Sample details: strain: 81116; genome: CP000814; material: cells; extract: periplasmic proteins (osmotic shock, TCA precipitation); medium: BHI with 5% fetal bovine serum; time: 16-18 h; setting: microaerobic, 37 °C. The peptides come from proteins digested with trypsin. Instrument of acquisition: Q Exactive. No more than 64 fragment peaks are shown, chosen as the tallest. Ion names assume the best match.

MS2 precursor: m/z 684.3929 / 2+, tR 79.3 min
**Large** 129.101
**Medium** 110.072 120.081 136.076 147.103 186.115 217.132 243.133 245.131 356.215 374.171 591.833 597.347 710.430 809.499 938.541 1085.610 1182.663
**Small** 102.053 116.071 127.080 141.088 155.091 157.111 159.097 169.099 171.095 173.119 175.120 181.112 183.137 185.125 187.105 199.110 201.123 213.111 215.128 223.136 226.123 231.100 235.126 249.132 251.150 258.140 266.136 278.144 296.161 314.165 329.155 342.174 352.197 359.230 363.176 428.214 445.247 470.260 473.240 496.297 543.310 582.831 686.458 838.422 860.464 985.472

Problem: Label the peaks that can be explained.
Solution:
175.12	y(1) +R
496.30	y(4) +HLA
597.35	y(5) +T
710.43	y(6) +L
809.50	y(7) +V
938.54	y(8) +E
1085.61	y(9) +F
543.31	y(9)^2+
1182.66	y(10) +P
591.83	y(10)^2+
582.83	y(10)-H2O^2+
169.10	b(2)-NH3
352.20	int(LTH)
374.17	int(PFE)
473.24	int(PFEV)
110.07	immonium H
120.08	immonium F

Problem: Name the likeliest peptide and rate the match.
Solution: GKPFEVLTHLAR 99%

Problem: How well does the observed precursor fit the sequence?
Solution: Theoretical m/z = 684.3933, thus error = -0.6 ppm.

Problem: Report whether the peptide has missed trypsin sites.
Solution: Missed sites: 0.

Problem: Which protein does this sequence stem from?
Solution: Homeostatic response regulator transcription factor HsrA (hsrA, A0ABF7PH91), residues 149 to 160 (other genes whose proteins hold it: 4).